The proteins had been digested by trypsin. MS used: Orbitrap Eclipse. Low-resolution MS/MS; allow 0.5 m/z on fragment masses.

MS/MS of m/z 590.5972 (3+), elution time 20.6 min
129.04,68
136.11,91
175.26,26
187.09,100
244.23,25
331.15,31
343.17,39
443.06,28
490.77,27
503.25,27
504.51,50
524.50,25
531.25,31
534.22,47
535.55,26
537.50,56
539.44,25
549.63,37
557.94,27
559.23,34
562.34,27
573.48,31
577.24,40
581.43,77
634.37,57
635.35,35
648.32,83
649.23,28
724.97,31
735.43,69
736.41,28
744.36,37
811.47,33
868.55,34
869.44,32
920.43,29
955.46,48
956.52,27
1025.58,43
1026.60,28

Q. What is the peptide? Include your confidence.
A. TLQC(cam)PSGASGYNGNESK
How sure: 99%

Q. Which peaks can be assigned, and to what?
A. 129.04 y1-H2O; 136.11 imm Y; 187.09 a2; 343.17 b3; 503.25 b4; 534.22 y5; 634.37 y13++; 648.32 y6; 649.23 y6 iso1; 744.36 b7; 811.47 y7; 868.55 y8; 955.46 y9; 956.52 y9 iso1

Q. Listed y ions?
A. y5, y6, y7, y8, y9 and y13.

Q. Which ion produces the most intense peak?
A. m/z 187.09 is identified as a2, representing the first 2 residues (TL), charge 1+, minus CO.

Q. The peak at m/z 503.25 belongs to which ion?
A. m/z 503.25, ion b4, the first 4 residues (TLQC), charge 1+.